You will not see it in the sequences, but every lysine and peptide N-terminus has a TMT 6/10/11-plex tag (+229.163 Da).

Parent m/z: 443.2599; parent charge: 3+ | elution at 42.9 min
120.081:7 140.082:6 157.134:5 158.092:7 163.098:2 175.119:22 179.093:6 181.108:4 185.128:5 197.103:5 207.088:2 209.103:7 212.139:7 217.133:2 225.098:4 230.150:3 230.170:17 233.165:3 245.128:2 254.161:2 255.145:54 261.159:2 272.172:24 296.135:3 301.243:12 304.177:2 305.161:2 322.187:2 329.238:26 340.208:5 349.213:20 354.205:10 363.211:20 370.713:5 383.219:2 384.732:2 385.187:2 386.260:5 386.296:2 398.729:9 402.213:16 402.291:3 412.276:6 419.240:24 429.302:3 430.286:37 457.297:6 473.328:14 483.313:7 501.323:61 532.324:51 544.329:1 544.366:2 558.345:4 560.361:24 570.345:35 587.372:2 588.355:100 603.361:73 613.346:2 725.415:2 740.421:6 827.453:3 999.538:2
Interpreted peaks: imm. F at 120.081; internal-AI-CO at 157.134; y1-NH3 at 158.092; y1 at 175.119; internal-HA-CO at 181.108; internal-AI at 185.128; internal-SH-CO at 197.103; internal-SH-H2O at 207.088; internal-HA at 209.103; internal-FP-CO at 217.133; internal-SH at 225.098; whole tag at 230.170; internal-IF-CO at 233.165; internal-FP at 245.128; y2-H2O at 254.161; y2-NH3 at 255.145; internal-IF at 261.159; y2 at 272.172; internal-ASH at 296.135; a1 at 301.243; internal-HAI at 322.187; b1 at 329.238; b5-H2O++ at 354.205; b5++ at 363.211; y6++ at 370.713; b6++ at 398.729; y3-NH3 at 402.213; a2 at 402.291; b2-H2O at 412.276; y3 at 419.240; b2 at 430.286; a3 at 473.328; b3-H2O at 483.313; b3 at 501.323; y4 at 532.324; a4 at 560.361; b4-H2O at 570.345; b4 at 588.355; y5 at 603.361; b5 at 725.415; y6 at 740.421; y7 at 827.453; y9 at 999.538
Leading candidate: VTASHAIFPR
Match probability: 0.99
Molecular formula: C58[13C]4H99N16[15N]O15; Mass error: -2.4 ppm; Explained intensity: 89%; Bonds covered: 9 of 9; Taxon: Drosophila melanogaster; Precursor neutral mass: 1326.758 Da

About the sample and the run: The sample material stems from Drosophila melanogaster. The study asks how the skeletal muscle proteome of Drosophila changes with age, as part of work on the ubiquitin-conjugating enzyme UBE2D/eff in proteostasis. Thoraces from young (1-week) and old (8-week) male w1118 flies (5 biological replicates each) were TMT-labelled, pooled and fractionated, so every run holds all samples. Sample conditions: run type: fraction series; strain: w1118; material: thorax (skeletal muscle), male; mixed conditions: age 1 week and 8 weeks; fraction: 1. Enzyme used for proteolysis: trypsin. Instrument: Orbitrap Fusion; fragmentation: HCD.